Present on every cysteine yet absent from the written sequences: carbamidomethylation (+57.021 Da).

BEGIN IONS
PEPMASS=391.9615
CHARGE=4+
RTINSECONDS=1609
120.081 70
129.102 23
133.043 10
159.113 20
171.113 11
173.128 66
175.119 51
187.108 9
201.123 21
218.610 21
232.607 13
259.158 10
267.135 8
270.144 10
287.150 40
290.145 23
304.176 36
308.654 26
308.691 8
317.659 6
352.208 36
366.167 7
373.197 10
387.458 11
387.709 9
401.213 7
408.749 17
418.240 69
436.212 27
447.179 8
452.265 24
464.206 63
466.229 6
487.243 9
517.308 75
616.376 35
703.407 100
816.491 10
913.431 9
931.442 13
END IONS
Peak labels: 175.119 = y1+; 290.145 = y2+; 418.240 = y3+; 517.308 = y4+; 259.158 = y4++; 616.376 = y5+; 308.691 = y5++; 703.407 = y6+; 352.208 = y6++; 816.491 = y7+; 408.749 = y7++; 452.265 = y8++; 304.176 = b2+; 464.206 = b3+; 232.607 = b3++; 401.213 = y3-NH3+; 287.150 = b2-NH3+; 447.179 = b3-NH3+; 366.167 = b6-H2O++; 931.442 = b8-H2O+; 466.229 = b8-H2O++; 436.212 = a3+; 387.458 = p-H2O++++; 387.709 = p-NH3++++; 159.113 = int(SV-CO); 173.128 = int(SL-CO); 187.108 = int(SV); 201.123 = int(SL); 120.081 = imm(F); 133.043 = imm(C(cam))
Suggested sequence: FRCPTSLSVVKDR (99%)
Molecular formula: C67H113N21O20S
Theoretical neutral mass: 1563.8191 Da
Share of listed intensity explained: 87%
Bonds covered: 10 of 12
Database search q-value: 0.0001
Protein: Caveolae-associated protein 4 (CAVIN4, Q5BKX8)
Location: 139-151
Taxon: Homo sapiens
Observed mass: 1563.817 Da
Residues the ladder does not order: F1-R2, P4-T5

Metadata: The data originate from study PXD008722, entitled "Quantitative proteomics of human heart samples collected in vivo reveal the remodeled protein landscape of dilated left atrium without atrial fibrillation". Taxon: Homo sapiens. Experimental condition: material: right atrium biopsy; clinical group: mitral valve regurgitation; fraction: 2. Proteolysis was carried out with trypsin. Setup: Q Exactive, HCD.